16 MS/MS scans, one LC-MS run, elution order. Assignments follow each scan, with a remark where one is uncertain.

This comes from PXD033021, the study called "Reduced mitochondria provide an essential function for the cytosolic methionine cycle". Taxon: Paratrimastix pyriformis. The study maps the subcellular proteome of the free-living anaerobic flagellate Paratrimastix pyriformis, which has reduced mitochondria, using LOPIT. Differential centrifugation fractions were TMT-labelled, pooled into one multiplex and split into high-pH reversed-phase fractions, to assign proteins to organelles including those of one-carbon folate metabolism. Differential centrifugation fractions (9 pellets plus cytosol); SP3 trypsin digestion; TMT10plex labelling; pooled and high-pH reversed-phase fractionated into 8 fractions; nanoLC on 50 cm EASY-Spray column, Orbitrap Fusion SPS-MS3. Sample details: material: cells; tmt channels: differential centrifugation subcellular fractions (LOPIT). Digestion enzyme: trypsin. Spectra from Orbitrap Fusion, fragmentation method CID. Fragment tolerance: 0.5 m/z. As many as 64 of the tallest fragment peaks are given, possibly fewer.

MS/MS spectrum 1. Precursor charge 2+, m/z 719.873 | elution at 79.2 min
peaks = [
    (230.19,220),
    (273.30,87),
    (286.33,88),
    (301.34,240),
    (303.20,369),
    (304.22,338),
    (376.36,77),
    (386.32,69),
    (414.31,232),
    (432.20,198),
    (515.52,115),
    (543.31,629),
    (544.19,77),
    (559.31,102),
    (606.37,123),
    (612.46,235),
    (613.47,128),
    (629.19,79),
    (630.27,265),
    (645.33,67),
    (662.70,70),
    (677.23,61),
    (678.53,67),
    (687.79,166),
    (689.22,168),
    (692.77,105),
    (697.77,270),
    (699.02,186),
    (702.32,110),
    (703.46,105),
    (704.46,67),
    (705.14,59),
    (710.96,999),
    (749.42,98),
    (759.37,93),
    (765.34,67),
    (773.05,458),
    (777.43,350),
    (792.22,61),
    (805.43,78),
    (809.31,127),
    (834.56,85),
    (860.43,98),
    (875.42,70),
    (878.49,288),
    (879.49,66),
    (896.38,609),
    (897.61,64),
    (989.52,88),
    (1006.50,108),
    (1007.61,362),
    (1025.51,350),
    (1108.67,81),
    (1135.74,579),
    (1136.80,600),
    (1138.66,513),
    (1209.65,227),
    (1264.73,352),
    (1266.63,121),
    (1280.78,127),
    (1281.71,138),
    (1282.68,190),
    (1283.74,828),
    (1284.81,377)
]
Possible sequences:
* (tmt)-ALESFTQ(deam)EQR 90%
* (tmt)-ALESFTQEQ(deam)R 10%
The peaks do not settle the modification site.
Mods: a TMT 6/10/11-plex tag on the N-terminus and deamidation on Q7 | Taxon: Paratrimastix pyriformis
Peak assignments (top candidate): a1 273.30, b1 301.34, y2 303.20, a2 386.32, b2 414.31, y3 432.20, b3 543.31, b4-H2O 612.46, b4 630.27, y5-NH3 645.33, prec-H2O(2+) 710.96, a5 749.42, b5-H2O 759.37, b5 777.43, y6 809.31, b6-H2O 860.43, b6 878.49, y7 896.38, b7-H2O 989.52, b7 1007.61, y8 1025.51, y9 1138.66, b9 1264.73

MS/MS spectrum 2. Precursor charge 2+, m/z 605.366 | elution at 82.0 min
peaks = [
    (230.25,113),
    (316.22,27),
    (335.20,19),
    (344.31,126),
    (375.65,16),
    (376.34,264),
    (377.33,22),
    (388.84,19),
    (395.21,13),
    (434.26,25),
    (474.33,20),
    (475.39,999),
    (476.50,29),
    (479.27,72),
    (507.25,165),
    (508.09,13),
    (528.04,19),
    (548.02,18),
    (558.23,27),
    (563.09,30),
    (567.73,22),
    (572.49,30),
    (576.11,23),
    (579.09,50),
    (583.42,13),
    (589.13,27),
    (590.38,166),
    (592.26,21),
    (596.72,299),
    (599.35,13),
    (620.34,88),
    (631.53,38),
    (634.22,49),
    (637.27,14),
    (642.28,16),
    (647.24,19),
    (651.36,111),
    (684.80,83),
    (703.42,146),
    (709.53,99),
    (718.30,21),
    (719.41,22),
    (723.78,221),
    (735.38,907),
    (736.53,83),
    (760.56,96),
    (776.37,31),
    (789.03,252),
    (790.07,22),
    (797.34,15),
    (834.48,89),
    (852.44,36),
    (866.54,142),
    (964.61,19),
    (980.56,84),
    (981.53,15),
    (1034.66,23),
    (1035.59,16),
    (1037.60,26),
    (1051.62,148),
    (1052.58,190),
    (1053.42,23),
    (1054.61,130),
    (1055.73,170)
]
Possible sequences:
* (tmt)-FGEATVK(tmt) 98%
Mods: a TMT 6/10/11-plex tag on the N-terminus and a TMT 6/10/11-plex tag on K7 | Termini: one end was not made by the enzyme
Peak assignments: y1 376.34, b2 434.26, y2 475.39, y2 M+1 476.50, prec-H2O(2+) 596.72, b4 634.22, b5 735.38, b5 M+1 736.53, y5 776.37, b6 834.48

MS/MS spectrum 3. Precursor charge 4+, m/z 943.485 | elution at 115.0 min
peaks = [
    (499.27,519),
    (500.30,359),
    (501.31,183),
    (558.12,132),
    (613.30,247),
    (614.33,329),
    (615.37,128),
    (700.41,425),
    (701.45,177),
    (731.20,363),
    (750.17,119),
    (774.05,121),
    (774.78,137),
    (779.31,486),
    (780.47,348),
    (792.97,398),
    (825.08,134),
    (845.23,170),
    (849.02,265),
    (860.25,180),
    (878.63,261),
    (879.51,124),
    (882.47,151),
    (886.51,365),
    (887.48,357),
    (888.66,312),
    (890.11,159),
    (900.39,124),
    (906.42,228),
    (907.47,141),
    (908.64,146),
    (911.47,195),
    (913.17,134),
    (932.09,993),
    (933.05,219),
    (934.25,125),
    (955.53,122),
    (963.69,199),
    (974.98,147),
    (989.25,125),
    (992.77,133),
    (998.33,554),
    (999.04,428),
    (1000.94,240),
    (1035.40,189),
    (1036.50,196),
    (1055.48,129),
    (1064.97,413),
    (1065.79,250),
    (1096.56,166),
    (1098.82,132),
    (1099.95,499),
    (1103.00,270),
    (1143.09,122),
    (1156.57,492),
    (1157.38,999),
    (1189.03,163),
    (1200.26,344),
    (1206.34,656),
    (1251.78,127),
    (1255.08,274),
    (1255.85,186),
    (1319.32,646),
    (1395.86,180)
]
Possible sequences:
* (tmt)-SLTIC(cam)LFEEEK(tmt)RPEGQPATAFQ(deam)PSEYQR 45%
* (tmt)-SLTIC(cam)LFEEEK(tmt)RPEGQ(deam)PATAFQPSEYQR 15%
* (tmt)-SLTIC(cam)LFEEEK(tmt)RPEGQPATAFQPSEYQ(deam)R 10%
* (tmt)-SLTIC(cam)LFEEEK(tmt)RPEGQPATAFQPSEYQR as its M+1 isotope 10%
Peak assignments (top candidate): y10(2+) 614.33, b14(3+) 731.20, y6 779.31, b16(3+) 792.97, b18(3+) 849.02, y20(3+) 860.25, b20(3+) 906.42, y7 908.64, b22(3+) 998.33, y8 1055.48, b16(2+) 1189.03, y12 1395.86

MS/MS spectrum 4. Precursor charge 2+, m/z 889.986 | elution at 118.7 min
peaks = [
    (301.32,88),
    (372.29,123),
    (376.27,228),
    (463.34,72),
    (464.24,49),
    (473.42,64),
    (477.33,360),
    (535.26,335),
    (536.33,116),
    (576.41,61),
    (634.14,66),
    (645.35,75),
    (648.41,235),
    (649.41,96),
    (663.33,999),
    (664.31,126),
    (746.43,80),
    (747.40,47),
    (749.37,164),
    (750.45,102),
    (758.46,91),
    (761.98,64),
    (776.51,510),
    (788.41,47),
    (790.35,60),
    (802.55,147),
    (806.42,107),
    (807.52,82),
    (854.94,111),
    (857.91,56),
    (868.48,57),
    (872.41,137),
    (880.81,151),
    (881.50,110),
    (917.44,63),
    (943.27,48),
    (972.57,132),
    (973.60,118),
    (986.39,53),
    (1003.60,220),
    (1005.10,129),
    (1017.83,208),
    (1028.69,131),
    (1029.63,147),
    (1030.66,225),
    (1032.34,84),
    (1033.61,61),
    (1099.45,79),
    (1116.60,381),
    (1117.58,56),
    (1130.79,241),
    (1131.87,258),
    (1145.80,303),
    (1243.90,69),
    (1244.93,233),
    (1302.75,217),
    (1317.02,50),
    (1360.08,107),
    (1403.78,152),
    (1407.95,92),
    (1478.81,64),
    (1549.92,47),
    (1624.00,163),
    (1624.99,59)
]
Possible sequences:
* AQGYDVQQLIWTK(tmt) 99%
Mods: a TMT 6/10/11-plex tag on K13 | Taxon: Paratrimastix pyriformis
Peak assignments: y1 376.27, y2 477.33, b5 535.26, b5 M+1 536.33, y3-H2O 645.35, y3 663.33, y3 M+1 664.31, y4-H2O 758.46, y10(2+) 761.98, y4 776.51, b8-H2O 872.41, b9-NH3 986.39, b9 1003.60, y6 1017.83, b10 1116.60, b10 M+1 1117.58, y7 1145.80, y8 1244.93, b11 1302.75, b12 1403.78

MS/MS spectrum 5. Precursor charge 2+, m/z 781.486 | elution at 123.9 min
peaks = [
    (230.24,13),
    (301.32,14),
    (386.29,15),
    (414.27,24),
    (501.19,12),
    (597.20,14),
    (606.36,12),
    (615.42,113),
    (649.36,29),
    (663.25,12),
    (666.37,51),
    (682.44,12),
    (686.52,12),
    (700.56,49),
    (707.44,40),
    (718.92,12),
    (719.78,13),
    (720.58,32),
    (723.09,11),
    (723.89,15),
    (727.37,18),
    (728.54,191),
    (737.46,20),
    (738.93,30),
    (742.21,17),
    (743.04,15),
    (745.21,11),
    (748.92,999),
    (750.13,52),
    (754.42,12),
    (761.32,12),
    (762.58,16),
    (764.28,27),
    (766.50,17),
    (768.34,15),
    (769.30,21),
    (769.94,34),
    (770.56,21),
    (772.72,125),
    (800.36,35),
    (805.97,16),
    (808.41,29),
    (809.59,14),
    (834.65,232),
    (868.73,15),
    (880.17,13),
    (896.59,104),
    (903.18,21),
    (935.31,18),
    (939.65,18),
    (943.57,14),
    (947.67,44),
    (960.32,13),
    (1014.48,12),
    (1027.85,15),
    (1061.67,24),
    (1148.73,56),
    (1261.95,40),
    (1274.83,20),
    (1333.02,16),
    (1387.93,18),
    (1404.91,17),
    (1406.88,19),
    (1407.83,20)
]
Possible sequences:
* (tmt)-ALSNLPAPPALLR 99%
Mods: a TMT 6/10/11-plex tag on the N-terminus | Taxon: Paratrimastix pyriformis | Termini: one end was not made by the enzyme
Peak assignments: b2 414.27, b4 615.42, y6-NH3 649.36, y6 666.37, a5 700.56, y7-NH3 720.58, b5 728.54, y7 737.46, prec-H2O(2+) 772.72, b6-NH3 808.41, b6-NH3 M+1 809.59, y8 834.65, b7 896.59, y9 947.67, y10 1061.67, y11 1148.73, y12 1261.95, b11 1274.83, b12 1387.93

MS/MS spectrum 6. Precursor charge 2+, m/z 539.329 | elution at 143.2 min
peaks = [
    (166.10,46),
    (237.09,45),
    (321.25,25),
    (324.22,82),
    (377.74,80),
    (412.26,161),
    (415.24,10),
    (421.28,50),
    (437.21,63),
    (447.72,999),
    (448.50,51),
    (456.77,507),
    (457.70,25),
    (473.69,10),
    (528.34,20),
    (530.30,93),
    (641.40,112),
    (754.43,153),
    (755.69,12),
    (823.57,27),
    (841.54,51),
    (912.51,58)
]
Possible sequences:
* (tmt)-GQLIISAF 99%
Mods: a TMT 6/10/11-plex tag on the N-terminus | Taxon: Paratrimastix pyriformis | Termini: one end was not made by the enzyme
Peak assignments: y1 166.10, y2 237.09, y3 324.22, b2 415.24, y4 437.21, b3 528.34, prec-H2O(2+) 530.30, b4 641.40, b5 754.43, b6-H2O 823.57, b6 841.54, b7 912.51

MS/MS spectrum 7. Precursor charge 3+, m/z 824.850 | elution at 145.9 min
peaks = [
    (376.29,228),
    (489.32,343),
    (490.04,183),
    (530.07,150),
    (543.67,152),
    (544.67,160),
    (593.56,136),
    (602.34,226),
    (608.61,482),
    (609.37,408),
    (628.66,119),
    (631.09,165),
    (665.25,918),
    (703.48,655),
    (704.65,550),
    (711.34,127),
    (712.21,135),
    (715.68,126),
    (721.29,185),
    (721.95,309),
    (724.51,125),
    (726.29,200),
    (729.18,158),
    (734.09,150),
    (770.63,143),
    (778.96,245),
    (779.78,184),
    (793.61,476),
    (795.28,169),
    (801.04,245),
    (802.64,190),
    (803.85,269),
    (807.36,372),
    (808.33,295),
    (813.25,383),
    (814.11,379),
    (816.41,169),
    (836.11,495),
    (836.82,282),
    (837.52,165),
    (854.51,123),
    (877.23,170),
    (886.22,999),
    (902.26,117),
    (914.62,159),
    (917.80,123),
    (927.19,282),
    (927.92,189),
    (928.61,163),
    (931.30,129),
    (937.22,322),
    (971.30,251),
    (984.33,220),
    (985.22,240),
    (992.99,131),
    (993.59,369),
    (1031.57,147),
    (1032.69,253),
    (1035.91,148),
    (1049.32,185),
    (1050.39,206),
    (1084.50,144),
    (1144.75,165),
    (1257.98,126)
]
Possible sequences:
* (tmt)-IN(deam)K(tmt)GTIEILNDVTLIK(tmt) 90%
Mods: a TMT 6/10/11-plex tag on the N-terminus, deamidation on N2, a TMT 6/10/11-plex tag on K3 and a TMT 6/10/11-plex tag on K16 | Taxon: Paratrimastix pyriformis
Peak assignments: y1 376.29, y2 489.32, y3 602.34, b7(2+) 608.61, b8(2+) 665.25, y4 703.48, b9(2+) 721.95, b10(2+) 778.96, y12(2+) 801.04, y5 802.64, b11(2+) 836.11, b4-H2O 854.51, b13-H2O(2+) 927.19, b14(2+) 992.99, y7 1031.57, b15(2+) 1049.32, y8 1144.75, y9 1257.98

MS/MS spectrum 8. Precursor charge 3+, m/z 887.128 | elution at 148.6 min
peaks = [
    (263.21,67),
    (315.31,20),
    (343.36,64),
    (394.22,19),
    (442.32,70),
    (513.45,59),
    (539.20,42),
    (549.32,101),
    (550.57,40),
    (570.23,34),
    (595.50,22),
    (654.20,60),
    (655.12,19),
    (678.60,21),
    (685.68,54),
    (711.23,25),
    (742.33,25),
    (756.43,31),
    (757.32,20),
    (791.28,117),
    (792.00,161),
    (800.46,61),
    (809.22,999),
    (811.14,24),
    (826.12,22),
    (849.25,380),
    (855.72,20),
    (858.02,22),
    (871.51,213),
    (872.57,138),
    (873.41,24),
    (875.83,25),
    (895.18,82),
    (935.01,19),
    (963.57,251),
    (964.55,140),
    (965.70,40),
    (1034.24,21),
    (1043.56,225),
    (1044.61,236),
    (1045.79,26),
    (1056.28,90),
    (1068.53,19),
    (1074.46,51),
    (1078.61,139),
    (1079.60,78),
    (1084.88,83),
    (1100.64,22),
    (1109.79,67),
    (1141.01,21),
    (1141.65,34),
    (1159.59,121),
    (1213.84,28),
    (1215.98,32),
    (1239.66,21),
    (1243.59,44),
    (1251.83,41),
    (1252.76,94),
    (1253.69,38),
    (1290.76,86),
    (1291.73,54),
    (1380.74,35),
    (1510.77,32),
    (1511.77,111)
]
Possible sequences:
* (tmt)-LVAGWDGN(deam)GLRPDDATLEGIFGR 98%
Mods: a TMT 6/10/11-plex tag on the N-terminus and deamidation on N8
Peak assignments: a1 315.31, b1 343.36, b2 442.32, b3 513.45, y5 549.32, b11(2+) 685.68, b5 756.43, b13(2+) or y7 791.28, y15(2+) 809.22, b14(2+) 849.25, b6 871.51, b6 M+1 872.57, y17(2+) 895.18, y9 963.57, y9 M+1 964.55, b8 1043.56, b18(2+) 1056.28, y10 1078.61, y10 M+1 1079.60, b19(2+) 1084.88, y21(2+) 1109.79, b20(2+) 1141.01, y12 1290.76, y12 M+1 1291.73

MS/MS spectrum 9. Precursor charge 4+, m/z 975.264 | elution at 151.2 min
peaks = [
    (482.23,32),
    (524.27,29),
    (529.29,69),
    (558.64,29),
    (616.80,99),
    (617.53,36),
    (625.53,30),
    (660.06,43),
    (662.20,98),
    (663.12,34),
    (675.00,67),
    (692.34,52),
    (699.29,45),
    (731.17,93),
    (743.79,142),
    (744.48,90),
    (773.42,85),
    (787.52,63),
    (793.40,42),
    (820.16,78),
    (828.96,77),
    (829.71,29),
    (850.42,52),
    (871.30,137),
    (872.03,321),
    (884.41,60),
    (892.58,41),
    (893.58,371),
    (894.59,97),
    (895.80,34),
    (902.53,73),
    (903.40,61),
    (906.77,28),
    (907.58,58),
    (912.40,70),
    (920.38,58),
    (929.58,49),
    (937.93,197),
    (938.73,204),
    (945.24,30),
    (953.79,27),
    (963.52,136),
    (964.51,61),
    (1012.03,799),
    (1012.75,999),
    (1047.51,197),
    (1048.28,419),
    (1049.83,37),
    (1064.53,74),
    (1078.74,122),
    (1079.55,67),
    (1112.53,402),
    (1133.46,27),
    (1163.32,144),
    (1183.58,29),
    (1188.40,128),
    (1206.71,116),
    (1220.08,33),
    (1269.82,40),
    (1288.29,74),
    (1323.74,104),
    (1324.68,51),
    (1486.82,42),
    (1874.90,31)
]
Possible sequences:
* (tmt)-EGIYTGITC(cam)VYSTEAPLAPLAPLSPEQLAAIHER as its M+1 isotope 80%
* (tmt)-EGIYTGITC(cam)VYSTEAPLAPLAPLSPEQ(deam)LAAIHER 20%
Deamidation and a 13C precursor both add about 1 Da.
Taxon: Paratrimastix pyriformis
Peak assignments (top candidate): b3 529.29, y5 625.53, b4 692.34, y13(2+) 731.17, b11(2+) 743.79, b5 793.40, b6 850.42, b7 or y18(2+) 963.52, y19(2+) 1012.03, y20(2+) 1047.51, b8 1064.53, b18(2+) 1078.74, y21(2+) 1112.53, b20(2+) 1183.58, b10 1323.74, b10 M+1 1324.68, b11 1486.82, b15 1874.90

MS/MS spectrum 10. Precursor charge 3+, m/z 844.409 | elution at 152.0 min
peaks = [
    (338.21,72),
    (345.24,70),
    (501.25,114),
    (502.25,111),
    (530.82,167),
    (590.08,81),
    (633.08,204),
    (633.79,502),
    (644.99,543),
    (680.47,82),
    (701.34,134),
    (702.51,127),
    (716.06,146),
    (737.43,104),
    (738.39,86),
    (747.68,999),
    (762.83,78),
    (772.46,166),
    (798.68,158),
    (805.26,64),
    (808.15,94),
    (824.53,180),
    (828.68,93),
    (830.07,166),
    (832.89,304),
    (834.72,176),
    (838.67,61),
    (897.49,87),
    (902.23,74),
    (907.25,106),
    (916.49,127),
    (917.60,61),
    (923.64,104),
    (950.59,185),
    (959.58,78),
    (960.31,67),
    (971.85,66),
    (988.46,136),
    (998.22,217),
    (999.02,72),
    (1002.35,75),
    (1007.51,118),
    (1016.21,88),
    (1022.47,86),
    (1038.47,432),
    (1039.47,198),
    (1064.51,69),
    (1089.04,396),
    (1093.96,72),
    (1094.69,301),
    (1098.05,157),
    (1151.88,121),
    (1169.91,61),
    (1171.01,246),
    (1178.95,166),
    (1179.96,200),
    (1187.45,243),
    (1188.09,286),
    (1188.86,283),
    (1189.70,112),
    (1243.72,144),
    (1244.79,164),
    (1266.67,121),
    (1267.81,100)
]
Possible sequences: not identified

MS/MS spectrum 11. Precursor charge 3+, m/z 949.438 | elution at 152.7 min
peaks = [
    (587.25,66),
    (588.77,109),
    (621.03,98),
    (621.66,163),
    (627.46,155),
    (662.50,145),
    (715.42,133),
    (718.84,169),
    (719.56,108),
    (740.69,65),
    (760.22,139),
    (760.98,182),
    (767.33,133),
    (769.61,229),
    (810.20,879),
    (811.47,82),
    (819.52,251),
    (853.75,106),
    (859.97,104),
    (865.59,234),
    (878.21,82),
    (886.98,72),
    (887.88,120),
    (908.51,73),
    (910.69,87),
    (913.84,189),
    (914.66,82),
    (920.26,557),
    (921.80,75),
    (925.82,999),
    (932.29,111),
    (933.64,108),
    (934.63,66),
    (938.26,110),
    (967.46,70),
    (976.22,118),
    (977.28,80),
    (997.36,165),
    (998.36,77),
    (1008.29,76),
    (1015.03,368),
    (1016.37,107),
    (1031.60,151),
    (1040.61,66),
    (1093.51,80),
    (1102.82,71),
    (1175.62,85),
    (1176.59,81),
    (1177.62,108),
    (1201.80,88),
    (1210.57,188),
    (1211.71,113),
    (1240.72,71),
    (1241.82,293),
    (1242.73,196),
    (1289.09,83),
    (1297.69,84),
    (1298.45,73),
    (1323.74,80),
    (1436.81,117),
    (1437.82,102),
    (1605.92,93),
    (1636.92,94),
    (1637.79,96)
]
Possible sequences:
* (tmt)-DQIESMGGEFLTVNVTEDGNGGGGYA 90%
Mods: a TMT 6/10/11-plex tag on the N-terminus | Taxon: Paratrimastix pyriformis | Termini: one end was not made by the enzyme
Peak assignments: b10(2+) 662.50, b4 715.42, y9 767.33, b13-H2O(2+) 810.20, b15(2+) 925.82, b6 933.64, b6 M+1 934.63, b16(2+) 976.22, y11 997.36, y11 M+1 998.36, b17-H2O(2+) 1031.60, b17(2+) 1040.61, y13 1210.57, y13 M+1 1211.71, b22(2+) 1240.72, b24(2+) 1297.69, b10 1323.74, b11 1436.81, b11 M+1 1437.82, b13 1636.92, b13 M+1 1637.79

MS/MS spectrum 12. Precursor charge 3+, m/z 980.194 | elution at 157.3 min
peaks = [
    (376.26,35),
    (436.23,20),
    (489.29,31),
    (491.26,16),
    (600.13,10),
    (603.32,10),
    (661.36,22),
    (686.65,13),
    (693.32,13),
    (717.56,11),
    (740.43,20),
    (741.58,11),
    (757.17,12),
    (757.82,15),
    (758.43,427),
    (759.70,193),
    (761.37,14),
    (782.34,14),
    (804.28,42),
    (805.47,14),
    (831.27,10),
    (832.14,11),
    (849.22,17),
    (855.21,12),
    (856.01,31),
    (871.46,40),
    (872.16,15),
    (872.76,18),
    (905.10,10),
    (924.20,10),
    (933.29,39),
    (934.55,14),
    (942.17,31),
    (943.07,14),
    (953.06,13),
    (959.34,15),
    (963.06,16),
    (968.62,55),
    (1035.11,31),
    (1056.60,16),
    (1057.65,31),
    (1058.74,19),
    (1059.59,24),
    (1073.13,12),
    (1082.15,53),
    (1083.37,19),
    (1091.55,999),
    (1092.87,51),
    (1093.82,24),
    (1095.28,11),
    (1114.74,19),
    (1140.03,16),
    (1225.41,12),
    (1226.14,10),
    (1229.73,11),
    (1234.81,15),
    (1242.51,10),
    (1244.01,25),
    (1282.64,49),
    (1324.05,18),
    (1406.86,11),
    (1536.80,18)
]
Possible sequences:
* (tmt)-FLLNSPW(kyn)TTIEAM(ox)EANLPGDLK(tmt) 55%
Peak assignments: y1 376.26, y6(2+) 436.23, y2 489.29, y4 661.36, y5-H2O 740.43, y5-H2O M+1 741.58, y5 758.43, b11-H2O(2+) 759.70, y6 871.46, b14(2+) 942.17, b17-H2O(2+) 1082.15, b7 1091.55, b21(2+) 1282.64

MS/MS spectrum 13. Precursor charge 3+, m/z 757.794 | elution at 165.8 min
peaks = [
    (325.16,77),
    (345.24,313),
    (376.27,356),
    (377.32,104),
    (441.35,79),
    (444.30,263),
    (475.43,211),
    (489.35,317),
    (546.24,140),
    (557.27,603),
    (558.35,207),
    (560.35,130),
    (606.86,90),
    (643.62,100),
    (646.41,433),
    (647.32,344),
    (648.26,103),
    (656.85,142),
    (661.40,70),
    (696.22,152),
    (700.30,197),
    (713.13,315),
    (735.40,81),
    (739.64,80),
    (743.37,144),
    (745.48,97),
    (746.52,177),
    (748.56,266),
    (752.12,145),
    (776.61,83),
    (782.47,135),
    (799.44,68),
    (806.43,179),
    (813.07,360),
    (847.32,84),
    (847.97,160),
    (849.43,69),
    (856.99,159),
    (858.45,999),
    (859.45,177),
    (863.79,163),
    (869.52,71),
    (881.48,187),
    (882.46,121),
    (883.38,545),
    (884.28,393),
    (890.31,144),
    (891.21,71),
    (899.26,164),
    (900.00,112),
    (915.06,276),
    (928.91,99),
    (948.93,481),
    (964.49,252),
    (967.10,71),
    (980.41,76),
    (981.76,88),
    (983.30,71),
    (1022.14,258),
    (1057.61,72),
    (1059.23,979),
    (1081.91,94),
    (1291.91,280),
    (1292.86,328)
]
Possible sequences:
* (tmt)-DVLPQVVPIVLAETAVK(tmt) and a sodium ion in place of a proton (+21.982 Da), position not fixed by the fragments 90%
Taxon: Paratrimastix pyriformis
Peak assignments: b1 345.24, y1 376.27, y1 M+1 377.32, b6(2+) 441.35, b2 444.30, y2 475.43, y3 546.24, b3 557.27, b3 M+1 558.35, y10(2+) 646.41, y11(2+) 696.22, y12(2+) 745.48, prec-H2O(3+) 752.12, b5 782.47, b13(2+) 813.07, y14(2+) 858.45, b14(2+) 863.79, y6 869.52, b6 881.48, b6 M+1 882.46, b15-H2O(2+) 890.31, b15(2+) 899.26, y15(2+) 915.06, b16(2+) 948.93, y16(2+) or y7-H2O 964.49, b7 980.41, y10 1291.91

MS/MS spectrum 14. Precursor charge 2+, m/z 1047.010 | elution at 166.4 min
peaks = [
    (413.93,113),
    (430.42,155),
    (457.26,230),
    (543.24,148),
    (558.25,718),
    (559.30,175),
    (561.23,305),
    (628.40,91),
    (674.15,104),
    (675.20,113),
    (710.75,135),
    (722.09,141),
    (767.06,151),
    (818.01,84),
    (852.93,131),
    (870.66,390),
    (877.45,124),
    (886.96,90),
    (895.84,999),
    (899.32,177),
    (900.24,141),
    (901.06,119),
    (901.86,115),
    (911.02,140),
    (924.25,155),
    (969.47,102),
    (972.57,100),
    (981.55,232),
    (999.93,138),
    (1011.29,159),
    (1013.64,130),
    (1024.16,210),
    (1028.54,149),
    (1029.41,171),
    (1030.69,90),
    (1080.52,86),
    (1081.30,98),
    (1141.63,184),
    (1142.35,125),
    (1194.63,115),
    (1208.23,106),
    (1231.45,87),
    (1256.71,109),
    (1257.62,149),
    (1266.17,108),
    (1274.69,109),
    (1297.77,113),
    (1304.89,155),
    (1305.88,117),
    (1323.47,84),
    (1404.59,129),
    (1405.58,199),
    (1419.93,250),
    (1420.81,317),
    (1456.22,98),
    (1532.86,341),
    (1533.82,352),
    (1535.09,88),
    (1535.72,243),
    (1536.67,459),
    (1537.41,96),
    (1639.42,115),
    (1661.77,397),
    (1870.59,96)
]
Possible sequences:
* (tmt)-NLTPDEIQ(deam)DYLQEGDI 50%
* (tmt)-N(deam)LTPDEIQDYLQEGDI 5%
The peaks do not settle the modification site.
Peak assignments (top candidate): b2 457.26, y5-H2O 543.24, b3 558.25, b3 M+1 559.30, y5 561.23, y6 674.15, b6 899.32, y9 1081.30, b8 1141.63, y10 1194.63, b9 1256.71, y11 1323.47, b11 1532.86, b11 M+1 1533.82, y13 1535.72

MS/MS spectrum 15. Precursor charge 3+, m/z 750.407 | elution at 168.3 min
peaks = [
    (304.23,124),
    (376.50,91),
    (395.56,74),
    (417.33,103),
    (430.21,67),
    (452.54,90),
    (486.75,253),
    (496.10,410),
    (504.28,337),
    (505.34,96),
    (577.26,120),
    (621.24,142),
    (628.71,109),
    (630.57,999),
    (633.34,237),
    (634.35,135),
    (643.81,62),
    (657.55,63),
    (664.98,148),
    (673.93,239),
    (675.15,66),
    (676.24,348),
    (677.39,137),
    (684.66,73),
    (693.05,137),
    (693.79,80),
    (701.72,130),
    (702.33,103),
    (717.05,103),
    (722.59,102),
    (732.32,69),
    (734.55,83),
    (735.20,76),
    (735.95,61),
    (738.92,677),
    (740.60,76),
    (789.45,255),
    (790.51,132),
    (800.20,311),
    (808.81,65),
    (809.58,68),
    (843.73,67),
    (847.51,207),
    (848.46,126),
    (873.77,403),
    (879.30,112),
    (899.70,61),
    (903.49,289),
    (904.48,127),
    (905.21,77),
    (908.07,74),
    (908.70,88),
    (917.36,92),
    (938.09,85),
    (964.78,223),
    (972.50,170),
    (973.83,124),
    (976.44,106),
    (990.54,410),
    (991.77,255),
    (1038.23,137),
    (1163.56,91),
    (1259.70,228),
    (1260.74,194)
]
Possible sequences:
* (tmt)-SIFVLNSPWETLESLER 99%
Mods: a TMT 6/10/11-plex tag on the N-terminus | Taxon: Paratrimastix pyriformis | Termini: one end was not made by the enzyme
Peak assignments: y2 304.23, y3 417.33, b2 430.21, y4 504.28, y4 M+1 505.34, b3 577.26, y10(2+) 630.57, y5 633.34, y11-H2O(2+) 664.98, y11(2+) 673.93, b4 676.24, b4 M+1 677.39, b10-H2O(2+) 693.05, b10(2+) 701.72, b5 789.45, b5 M+1 790.51, b12-H2O(2+) 800.20, b12(2+) 808.81, y7 847.51, y7 M+1 848.46, b13(2+) 873.77, b6 903.49, b6 M+1 904.48, b14-H2O(2+) 908.07, b7-H2O 972.50, b15(2+) 973.83, y8 976.44, b7 990.54, b16(2+) 1038.23, y10 1259.70, y10 M+1 1260.74

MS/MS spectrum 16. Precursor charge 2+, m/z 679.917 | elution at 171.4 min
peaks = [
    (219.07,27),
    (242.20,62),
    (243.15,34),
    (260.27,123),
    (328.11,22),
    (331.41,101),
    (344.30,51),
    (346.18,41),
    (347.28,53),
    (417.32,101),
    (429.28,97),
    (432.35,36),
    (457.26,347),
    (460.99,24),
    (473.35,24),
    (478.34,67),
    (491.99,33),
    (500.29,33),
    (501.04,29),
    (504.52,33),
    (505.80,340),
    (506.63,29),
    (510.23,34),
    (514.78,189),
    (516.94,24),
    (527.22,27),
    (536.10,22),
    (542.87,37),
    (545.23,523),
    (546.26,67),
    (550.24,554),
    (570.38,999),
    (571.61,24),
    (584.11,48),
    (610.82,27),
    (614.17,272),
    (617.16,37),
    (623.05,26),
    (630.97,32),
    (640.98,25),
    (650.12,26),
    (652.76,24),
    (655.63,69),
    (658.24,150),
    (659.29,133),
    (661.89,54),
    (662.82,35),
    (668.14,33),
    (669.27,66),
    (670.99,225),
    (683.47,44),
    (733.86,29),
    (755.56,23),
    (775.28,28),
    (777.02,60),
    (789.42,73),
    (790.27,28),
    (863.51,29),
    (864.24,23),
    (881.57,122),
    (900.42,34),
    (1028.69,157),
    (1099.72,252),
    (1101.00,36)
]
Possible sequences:
* (tmt)-NILLPTFAQL 99%
Mods: a TMT 6/10/11-plex tag on the N-terminus | Taxon: Paratrimastix pyriformis | Termini: one end was not made by the enzyme
Peak assignments: y2-H2O 242.20, y2 260.27, y3 331.41, b1 344.30, a2 429.28, b2 457.26, y4 478.34, b3 570.38, prec-H2O(2+) 670.99, b4 683.47, y7 789.42, y7 M+1 790.27, b6-H2O 863.51, b6 881.57, b7 1028.69, b8 1099.72